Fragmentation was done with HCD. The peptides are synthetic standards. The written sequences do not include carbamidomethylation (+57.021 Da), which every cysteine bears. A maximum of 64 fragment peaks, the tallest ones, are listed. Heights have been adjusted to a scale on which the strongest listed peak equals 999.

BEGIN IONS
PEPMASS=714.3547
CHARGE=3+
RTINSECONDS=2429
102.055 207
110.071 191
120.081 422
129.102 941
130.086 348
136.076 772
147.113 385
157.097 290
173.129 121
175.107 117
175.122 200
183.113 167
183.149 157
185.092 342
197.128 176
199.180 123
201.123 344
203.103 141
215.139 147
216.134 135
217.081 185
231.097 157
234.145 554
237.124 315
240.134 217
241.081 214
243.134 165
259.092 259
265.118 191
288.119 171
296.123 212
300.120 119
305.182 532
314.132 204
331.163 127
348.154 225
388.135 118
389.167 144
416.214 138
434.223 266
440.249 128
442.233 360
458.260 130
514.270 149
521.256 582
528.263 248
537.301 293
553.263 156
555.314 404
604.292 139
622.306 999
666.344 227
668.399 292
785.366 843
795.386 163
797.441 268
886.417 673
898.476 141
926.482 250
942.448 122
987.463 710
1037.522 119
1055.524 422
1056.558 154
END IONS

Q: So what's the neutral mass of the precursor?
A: The calculation (m/z − 1.00728) × 3 returns 2140.042 Da.

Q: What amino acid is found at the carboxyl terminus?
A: Lysine, written K.

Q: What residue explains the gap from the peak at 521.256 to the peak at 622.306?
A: Gap of 101.050 observed, consistent with residue mass 101.048 for threonine (T).

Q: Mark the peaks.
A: 147.113 [y1 +K]; 234.145 [y2 +S]; 305.182 [y3 +A]; 434.223 [y4 +E]; 521.256 [y5 +S]; 622.306 [y6 +T]; 785.366 [y7 +Y]; 886.417 [y8 +T]; 987.463 [y9 +T]; 185.092 [b2 +PS]; 314.132 [b3 +E]; 442.233 [b4 +K]; 555.314 [b5 +L]; 668.399 [b6 +L]; 797.441 [b7 +E]; 926.482 [b8 +E]; 1055.524 [b9 +E]; 528.263 [b9++]; 129.102 [y1-H2O]; 130.086 [y1-NH3]; 216.134 [y2-H2O]; 416.214 [y4-H2O]; 604.292 [y6-H2O]; 296.123 [b3-H2O]; 537.301 [b5-H2O]; 1037.522 [b9-H2O]; 157.097 [a2]; 173.129 [int. VT-CO]; 175.107 [int. TT-CO]; 183.113 [int. VT-H2O]; 201.123 [int. VT]; 203.103 [int. TT]; 215.139 [int. LE-CO]; 217.081 [int. SE]; 231.097 [int. EE-CO]; 237.124 [int. TY-CO]; 241.081 [int. EE-H2O]; 243.134 [int. LE]; 259.092 [int. EE]; 265.118 [int. TY]; 288.119 [int. SEA]; 388.135 [int. EEE]; 389.167 [int. TSEA]; 458.260 [int. SEKL]; 102.055 [immonium E]; 136.076 [immonium Y]

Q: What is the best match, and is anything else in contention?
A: PSEKLLEEEVTTYTSEASK
ID confidence: 0.99

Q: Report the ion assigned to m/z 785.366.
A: That peak, m/z 785.366, is y7: the last 7 residues (YTSEASK), charge 1+.

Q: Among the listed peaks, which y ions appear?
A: y1, y2, y3, y4, y5, y6, y7, y8 and y9.

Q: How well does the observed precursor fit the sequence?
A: Computed m/z 714.3547, giving 0.0 ppm error.